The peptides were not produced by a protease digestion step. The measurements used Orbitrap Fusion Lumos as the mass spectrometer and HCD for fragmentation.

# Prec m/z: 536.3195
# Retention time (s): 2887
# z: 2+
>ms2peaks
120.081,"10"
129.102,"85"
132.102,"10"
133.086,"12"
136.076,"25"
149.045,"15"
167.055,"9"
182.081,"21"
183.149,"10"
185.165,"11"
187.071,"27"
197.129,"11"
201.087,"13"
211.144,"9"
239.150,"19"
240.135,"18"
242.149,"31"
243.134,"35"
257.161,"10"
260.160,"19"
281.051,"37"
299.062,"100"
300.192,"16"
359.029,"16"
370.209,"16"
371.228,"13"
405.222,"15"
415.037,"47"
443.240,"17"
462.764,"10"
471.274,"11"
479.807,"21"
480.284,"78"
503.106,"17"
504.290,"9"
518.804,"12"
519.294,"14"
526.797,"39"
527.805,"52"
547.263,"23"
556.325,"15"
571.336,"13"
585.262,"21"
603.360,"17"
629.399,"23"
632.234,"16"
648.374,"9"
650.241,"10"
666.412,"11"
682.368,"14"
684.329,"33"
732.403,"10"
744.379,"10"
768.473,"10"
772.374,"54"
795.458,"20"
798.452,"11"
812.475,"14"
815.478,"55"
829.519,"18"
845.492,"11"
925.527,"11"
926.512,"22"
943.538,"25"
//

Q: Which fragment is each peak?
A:
y1+	132.102
b2-H2O+	239.150
b2-NH3+	240.135
y2-H2O+	242.149
y2-NH3+	243.134
b2+	257.161
y2+	260.160
y3-H2O+	370.209
b3+	443.240
precursor-NH3++	527.805
internal QWKL	556.325
b4+	571.336
y5+	629.399
b5-H2O+	666.412
b6-NH3+	795.458
y6-NH3+	798.452
b6+	812.475
y6+	815.478
y7-NH3+	926.512
y7+	943.538

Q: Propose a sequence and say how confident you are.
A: KQWKLQQI (firm, 99%)

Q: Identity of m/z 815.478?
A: m/z 815.478: y6+, the last 6 residues (WKLQQI), charge 1+.

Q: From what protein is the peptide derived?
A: Protein rogdi homolog (ROGDI, Q9GZN7), residues 106 to 113.